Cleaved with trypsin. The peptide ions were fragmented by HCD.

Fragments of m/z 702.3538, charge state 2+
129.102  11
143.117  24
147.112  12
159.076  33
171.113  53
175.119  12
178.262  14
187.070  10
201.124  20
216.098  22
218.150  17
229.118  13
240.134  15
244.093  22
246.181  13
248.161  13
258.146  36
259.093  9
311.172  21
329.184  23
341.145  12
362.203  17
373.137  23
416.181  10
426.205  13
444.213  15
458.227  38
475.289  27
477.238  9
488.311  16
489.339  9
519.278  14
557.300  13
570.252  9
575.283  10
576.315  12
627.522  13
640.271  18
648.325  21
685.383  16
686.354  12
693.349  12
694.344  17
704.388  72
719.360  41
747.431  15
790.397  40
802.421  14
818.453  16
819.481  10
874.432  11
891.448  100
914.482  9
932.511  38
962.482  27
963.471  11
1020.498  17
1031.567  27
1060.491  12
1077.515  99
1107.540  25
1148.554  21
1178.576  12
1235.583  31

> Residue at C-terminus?
Lysine, written K.

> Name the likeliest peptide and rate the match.
GGEEVNAEELKTK
Reliability: 99%

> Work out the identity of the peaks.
{"y1-H2O": 129.102, "y1": 147.112, "a3": 216.098, "b3": 244.093, "y2": 248.161, "b4": 373.137, "y4": 489.339, "p-H2O^2": 693.349, "y6": 747.431, "y7": 818.453, "y8-H2O": 914.482, "y8": 932.511, "y9": 1031.567}

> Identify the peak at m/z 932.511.
That's y8 at m/z 932.511, in other words the last 8 residues (NAEELKTK), charge 1+.